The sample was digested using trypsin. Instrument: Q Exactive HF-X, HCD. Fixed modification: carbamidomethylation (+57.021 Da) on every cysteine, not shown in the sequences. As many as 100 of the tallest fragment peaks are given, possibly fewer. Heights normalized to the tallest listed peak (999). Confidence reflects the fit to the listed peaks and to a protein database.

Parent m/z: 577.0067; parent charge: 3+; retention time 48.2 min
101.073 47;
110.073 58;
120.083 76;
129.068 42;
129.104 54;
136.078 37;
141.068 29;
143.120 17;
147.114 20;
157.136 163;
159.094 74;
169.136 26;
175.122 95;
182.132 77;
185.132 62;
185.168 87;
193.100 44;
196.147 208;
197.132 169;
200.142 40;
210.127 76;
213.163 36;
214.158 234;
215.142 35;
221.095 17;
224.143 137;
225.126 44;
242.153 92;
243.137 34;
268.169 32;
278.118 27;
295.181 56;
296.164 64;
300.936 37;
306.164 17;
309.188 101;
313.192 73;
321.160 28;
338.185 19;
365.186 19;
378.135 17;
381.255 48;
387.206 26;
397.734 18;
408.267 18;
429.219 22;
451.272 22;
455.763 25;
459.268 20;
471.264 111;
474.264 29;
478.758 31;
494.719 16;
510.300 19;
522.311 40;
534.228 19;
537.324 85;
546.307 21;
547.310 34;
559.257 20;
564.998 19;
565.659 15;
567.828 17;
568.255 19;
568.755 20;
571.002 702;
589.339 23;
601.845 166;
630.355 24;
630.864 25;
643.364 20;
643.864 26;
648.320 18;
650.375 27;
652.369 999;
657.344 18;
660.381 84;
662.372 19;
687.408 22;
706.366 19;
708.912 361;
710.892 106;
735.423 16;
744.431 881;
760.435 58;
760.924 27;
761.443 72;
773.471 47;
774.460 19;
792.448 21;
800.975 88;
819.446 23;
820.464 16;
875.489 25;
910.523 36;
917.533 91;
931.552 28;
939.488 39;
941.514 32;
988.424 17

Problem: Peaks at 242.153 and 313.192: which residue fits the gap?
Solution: The spacing comes out at 71.039. That corresponds to alanine (A), residue mass 71.037.

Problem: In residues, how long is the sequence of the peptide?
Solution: A total of 15 residues.

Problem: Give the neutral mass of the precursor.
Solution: 1727.998 Da, where the mass equals 3 times (m/z − 1.00728).

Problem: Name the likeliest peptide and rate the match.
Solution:
#1 QLAITERPGLQALYR [near certain]

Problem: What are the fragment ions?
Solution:
101.073	a1
136.078	immonium Y
157.136	int LA-CO
175.122	y1
185.132	int LA
197.132	int IT-H2O
214.158	a2
215.142	int IT
224.143	b2-H2O
225.126	b2-NH3
242.153	b2
268.169	int PGL
295.181	b3-H2O
296.164	b3-NH3
313.192	b3
321.160	y2-NH3
338.185	y2
387.206	int TER
397.734	b7-H2O 2+
408.267	b4-H2O
451.272	y3
459.268	y8 2+
510.300	b5-NH3
522.311	y4
537.324	y9 2+
571.002	p-H2O 3+
601.845	y10 2+
630.864	b12-H2O 2+
643.364	y11-H2O 2+
643.864	y11-H2O 2+ 13C
650.375	y5
652.369	y11 2+
687.408	b13-H2O 2+
708.912	y12 2+
735.423	y13-H2O 2+
744.431	y13 2+
800.975	y14 2+
917.533	y8

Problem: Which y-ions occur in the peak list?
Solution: y1, y2, y3, y4, y5, y8, y9, y10, y11, y12, y13 and y14.

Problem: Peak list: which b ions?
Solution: b2 and b3.